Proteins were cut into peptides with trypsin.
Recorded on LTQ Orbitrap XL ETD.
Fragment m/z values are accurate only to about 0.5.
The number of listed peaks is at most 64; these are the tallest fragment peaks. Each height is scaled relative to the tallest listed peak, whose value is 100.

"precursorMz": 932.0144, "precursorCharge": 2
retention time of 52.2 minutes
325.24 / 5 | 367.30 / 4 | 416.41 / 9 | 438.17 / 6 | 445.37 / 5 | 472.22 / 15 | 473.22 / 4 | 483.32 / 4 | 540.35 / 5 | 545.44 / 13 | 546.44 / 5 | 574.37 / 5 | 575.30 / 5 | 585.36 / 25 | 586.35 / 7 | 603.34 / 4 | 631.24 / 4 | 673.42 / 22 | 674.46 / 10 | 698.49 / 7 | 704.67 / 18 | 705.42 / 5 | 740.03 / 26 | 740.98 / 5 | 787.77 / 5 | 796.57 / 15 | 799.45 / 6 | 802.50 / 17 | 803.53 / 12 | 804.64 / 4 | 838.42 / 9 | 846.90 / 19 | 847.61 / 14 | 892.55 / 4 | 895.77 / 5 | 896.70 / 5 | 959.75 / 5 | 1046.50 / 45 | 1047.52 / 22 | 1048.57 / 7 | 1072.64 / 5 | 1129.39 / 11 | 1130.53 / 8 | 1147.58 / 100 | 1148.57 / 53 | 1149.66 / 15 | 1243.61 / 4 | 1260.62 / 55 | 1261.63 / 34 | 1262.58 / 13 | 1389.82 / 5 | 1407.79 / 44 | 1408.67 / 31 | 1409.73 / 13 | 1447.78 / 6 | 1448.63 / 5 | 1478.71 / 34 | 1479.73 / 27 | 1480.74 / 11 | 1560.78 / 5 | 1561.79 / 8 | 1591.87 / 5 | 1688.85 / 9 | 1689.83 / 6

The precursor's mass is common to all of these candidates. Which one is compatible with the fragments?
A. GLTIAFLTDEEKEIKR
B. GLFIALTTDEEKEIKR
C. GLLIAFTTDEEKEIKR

A: GLTIAFLTDEEKEIKR.

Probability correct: 99%
Peak annotations:
| m/z | ion |
|---|---|
| 416.41 | y3 +IKR |
| 545.44 | y4 +E |
| 673.42 | y5 +K |
| 802.50 | y6 +E |
| 1046.50 | y8 +DE |
| 1147.58 | y9 +T |
| 574.37 | y9++ |
| 1260.62 | y10 +L |
| 1407.79 | y11 +F |
| 704.67 | y11++ |
| 1478.71 | y12 +A |
| 740.03 | y12++ |
| 1591.87 | y13 +I |
| 796.57 | y13++ |
| 846.90 | y14++ +T |
| 603.34 | b6 |
| 1447.78 | b13 |
| 1560.78 | b14 +I |
| 1688.85 | b15 +K |
| 1243.61 | y10-NH3 |
| 1389.82 | y11-H2O |
| 367.30 | b4-H2O |
| 438.17 | b5-H2O |
| 585.36 | b6-H2O |
| 698.49 | b7-H2O |
| 799.45 | b8-H2O |
| 575.30 | a6 |
| 546.44 | y4 isotope |
| 674.46 | y5 isotope |
| 1047.52 | y8 isotope |
| 1148.57 | y9 isotope |
| 1261.63 | y10 isotope |
| 1408.67 | y11 isotope |
| 1448.63 | b13 isotope |
| 1479.73 | y12 isotope |
| 1689.83 | b15 isotope |